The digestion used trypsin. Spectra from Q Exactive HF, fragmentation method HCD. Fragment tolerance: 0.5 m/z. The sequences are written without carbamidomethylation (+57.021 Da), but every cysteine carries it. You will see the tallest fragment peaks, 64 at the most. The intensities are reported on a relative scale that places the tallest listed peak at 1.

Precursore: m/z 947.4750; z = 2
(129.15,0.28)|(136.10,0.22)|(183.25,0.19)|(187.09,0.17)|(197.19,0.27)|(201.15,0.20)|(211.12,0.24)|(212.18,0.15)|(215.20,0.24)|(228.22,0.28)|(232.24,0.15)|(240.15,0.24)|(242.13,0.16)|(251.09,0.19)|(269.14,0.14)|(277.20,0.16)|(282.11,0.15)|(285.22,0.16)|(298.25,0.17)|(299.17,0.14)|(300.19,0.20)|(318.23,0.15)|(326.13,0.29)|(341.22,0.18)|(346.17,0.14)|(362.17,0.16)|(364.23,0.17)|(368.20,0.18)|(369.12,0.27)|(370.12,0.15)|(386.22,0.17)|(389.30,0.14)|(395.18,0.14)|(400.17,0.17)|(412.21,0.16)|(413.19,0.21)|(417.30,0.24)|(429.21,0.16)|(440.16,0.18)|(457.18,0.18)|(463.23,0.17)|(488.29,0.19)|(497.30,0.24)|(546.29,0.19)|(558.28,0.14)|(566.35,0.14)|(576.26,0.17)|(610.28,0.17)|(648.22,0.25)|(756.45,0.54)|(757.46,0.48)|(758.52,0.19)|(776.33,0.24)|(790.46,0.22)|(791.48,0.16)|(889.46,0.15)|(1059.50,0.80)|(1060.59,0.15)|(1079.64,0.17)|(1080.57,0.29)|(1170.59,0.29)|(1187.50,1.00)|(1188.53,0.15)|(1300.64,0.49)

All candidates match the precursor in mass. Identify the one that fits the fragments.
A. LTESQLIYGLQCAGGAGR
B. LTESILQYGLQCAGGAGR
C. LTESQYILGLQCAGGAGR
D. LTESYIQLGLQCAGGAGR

D
b and y ions matched: 7 for A, 7 for B, 8 for C and 10 for D.

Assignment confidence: 99%
Labelled peaks:
mz,ion
232.24,y2 +GR
417.30,y5 +GGA
488.29,y6 +A
648.22,y7 +C
776.33,y8 +Q
889.46,y9 +L
1059.50,y11 +LG
1187.50,y12 +Q
1300.64,y13 +I
215.20,b2 +LT
285.22,y3-H2O
400.17,y5-NH3
1170.59,y12-NH3
197.19,b2-H2O
326.13,b3-H2O
413.19,b4-H2O
576.26,b5-H2O
187.09,a2
566.35,a5
136.10,Y immonium
1060.59,y11 iso1
1188.53,y12 iso1